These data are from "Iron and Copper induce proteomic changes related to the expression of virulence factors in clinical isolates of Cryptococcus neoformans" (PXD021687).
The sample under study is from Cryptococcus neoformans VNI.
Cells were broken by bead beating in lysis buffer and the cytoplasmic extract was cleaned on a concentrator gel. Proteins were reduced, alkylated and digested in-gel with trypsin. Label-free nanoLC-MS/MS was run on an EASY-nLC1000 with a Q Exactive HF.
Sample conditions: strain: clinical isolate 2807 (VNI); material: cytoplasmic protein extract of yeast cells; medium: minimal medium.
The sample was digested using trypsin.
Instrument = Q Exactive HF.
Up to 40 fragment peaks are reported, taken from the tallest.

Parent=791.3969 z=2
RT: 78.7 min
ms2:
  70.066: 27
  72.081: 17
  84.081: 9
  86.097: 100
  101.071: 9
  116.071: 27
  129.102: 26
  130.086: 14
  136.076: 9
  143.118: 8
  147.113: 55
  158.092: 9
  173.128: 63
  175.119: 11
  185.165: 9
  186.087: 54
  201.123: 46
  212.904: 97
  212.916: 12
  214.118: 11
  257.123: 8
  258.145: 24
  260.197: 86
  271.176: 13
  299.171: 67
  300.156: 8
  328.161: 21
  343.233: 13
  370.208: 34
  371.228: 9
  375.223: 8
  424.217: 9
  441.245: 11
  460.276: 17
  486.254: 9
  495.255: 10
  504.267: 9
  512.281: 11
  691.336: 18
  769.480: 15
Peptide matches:
1. TVGLDFEGMKEDIK, probability 99%
Mods: none; Monoisotopic mass: 1580.7756 Da; Precursor mass error: +2.3 ppm; Explained intensity: 50%; Source protein: Aspartate aminotransferase (CNAG_06026, J9W2B5); Taxon: Cryptococcus neoformans; Neutral mass: 1580.779 Da; Order not shown by the fragments: T1-V2, F6-K10
Peak identities: [(86.097, "immonium L/I"), (260.197, "y2"), (173.128, "a2"), (147.113, "y1"), (201.123, "b2"), (129.102, "y1-H2O"), (258.145, "b3"), (691.336, "y12^2"), (72.081, "immonium V"), (130.086, "y1-NH3"), (343.233, "a4"), (84.081, "immonium K-NH3"), (504.267, "y4"), (371.228, "b4"), (486.254, "b5"), (375.223, "y3")]